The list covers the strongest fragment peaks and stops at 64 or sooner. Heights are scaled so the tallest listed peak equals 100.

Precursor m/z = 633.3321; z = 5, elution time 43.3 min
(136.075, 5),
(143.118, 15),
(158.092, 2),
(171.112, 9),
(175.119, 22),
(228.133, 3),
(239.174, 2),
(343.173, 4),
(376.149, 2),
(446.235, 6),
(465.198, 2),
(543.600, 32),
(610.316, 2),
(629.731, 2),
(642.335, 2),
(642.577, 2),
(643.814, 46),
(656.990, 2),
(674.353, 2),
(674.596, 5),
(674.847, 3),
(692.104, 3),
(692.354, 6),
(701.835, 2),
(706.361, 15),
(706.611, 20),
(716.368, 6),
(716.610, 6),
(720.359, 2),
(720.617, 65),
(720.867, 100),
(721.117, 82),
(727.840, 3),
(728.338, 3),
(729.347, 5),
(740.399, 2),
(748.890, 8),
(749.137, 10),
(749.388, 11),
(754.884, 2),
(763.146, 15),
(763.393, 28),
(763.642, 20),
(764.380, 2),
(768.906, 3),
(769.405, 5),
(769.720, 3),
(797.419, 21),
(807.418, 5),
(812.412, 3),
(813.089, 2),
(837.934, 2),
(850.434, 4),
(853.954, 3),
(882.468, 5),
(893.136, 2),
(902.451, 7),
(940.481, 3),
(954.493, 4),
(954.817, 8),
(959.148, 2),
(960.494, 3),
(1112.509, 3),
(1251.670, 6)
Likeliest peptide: LGIGGAQELSLRPLEARDWRQSPGEVGDR
Conf.: probable
Modifications: none
Intensity explained: 22%
Bonds covered: 9 of 28
From protein: Phostensin (PPP1R18, Q6NYC8)
Residues: 154-182
Taxon: Homo sapiens
Residues whose order the peaks leave open: L1-G2, G4-E8, L9-E15, A16-D18, W19-R20, Q21-S22, P23-E25, V26-D28
Peak assignments:
- a2, 143.118
- y1-NH3, 158.092
- b2, 171.112
- y1, 175.119
- int(GIG), 228.133
- int(ARD), 343.173
- y4, 446.235
- y14+++, 543.600
- p-H2O^5, 629.731
- y11++, 643.814
- y7, 729.347
- b20+++, 740.399
- y21+++, 813.089
- y26+++, 960.494

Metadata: Sample from Homo sapiens. Digestion of the proteins employed trypsin. Fragmentation = HCD.